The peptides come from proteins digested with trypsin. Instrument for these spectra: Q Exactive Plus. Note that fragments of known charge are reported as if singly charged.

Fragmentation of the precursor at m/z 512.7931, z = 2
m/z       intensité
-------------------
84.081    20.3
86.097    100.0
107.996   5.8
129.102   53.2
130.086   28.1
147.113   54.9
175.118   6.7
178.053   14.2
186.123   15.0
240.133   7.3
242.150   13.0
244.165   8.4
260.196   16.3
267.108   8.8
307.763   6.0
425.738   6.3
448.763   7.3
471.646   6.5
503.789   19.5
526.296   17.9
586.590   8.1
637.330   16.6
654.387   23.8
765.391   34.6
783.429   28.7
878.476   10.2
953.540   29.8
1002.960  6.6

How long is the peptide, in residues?
Its length is 9 residues.

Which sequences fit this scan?
AGIEKHELK
How sure: secure

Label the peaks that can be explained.
84.081 imm K-NH3; 86.097 imm L/I; 129.102 y1-H2O; 130.086 y1-NH3; 147.113 y1; 242.150 b3; 260.196 y2; 267.108 HE internal; 448.763 y7++; 503.789 precursor-H2O++; 526.296 y4; 654.387 y5; 765.391 b7; 783.429 y6; 878.476 b8; 953.540 y8

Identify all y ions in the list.
y1, y2, y4, y5, y6, y7 and y8.